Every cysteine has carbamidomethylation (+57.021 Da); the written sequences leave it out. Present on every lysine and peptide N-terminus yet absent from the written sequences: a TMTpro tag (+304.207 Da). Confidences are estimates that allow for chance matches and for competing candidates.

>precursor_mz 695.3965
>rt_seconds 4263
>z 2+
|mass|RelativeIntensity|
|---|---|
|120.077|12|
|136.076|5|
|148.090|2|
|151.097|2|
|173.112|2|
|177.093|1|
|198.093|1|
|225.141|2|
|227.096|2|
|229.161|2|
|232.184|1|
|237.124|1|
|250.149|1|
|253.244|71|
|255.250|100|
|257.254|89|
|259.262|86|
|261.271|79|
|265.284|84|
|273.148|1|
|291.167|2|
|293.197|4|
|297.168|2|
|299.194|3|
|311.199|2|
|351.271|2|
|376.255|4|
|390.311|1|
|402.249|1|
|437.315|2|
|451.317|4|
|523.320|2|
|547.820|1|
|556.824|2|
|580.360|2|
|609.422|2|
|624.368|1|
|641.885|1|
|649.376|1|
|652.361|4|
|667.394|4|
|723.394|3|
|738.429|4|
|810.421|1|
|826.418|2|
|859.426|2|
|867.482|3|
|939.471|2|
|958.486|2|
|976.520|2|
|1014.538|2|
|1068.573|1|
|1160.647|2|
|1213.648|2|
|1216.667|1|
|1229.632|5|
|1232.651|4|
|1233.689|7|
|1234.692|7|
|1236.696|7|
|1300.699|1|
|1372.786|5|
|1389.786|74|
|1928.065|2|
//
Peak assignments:
ion	m/z
b1	376.26
y1	451.32
b2	523.32
y2	580.36
a3	624.37
y3-H2O	649.38
b3	652.36
y3	667.39
b4	723.39
y4	738.43
b5	810.42
y5	867.48
b6	939.47
y6	1014.54
parent	1389.79
Match: AFEASEK
ID confidence: high, 90%
Mods: only the fixed ones | Theoretical neutral mass: 1388.7797 Da | Precursor mass error: -0.9 ppm | Intensity explained: 15% | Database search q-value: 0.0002 | Protein match: Tubulointerstitial nephritis antigen-like (Tinagl1, G3H1W4) | Organism: Cricetulus griseus | Measured neutral mass: 1388.778 Da | Stretches of unproven order: none

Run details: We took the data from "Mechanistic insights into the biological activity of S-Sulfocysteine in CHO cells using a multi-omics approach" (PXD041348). Organism: Cricetulus griseus. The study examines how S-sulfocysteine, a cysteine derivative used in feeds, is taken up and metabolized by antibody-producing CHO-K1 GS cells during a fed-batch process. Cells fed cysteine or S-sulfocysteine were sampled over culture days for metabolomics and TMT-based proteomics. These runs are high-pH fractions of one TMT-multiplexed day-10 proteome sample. Conditions of this sample: run type: fraction series; strain: CHO-K1 GS; material: cells; extract: tryptic peptides, high pH reversed-phase fraction; fraction: fraction 2. Digestion enzyme: trypsin. The spectra were recorded on timsTOF Pro.